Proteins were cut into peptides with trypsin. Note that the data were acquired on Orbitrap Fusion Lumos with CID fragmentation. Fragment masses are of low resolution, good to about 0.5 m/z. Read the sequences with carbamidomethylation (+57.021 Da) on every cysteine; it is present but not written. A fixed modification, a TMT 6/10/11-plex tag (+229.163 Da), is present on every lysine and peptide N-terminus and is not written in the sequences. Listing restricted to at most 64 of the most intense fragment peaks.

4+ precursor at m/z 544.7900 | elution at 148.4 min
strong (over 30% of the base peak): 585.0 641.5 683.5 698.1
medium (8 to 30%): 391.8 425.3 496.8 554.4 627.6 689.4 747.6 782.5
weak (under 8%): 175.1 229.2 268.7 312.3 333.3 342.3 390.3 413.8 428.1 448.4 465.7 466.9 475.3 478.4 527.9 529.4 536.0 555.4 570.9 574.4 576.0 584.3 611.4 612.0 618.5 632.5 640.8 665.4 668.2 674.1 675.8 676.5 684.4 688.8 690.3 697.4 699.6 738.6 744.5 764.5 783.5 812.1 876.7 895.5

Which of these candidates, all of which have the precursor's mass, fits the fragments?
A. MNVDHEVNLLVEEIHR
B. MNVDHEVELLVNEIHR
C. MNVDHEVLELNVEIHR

A, which is MNVDHEVNLLVEEIHR.

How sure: 99%
Assignments: 312.3 -> y2+; 333.3 -> a1+; 342.3 -> y5++; 391.8 -> y6++; 413.8 -> b5++; 425.3 -> y3+; 478.4 -> b6++; 496.8 -> y12+++; 527.9 -> b7++; 554.4 -> y4+; 555.4 -> y4+ 13C; 576.0 -> b8-H2O++; 585.0 -> b8++; 611.4 -> y10++; 632.5 -> b9-H2O++; 641.5 -> b9++; 665.4 -> y5-H2O+; 683.5 -> y5+; 684.4 -> y5+ 13C; 689.4 -> b4+; 690.3 -> b4+ 13C; 698.1 -> b10++; 744.5 -> y12++; 747.6 -> b11++; 782.5 -> y6+; 783.5 -> y6+ 13C; 812.1 -> b12++; 876.7 -> b13++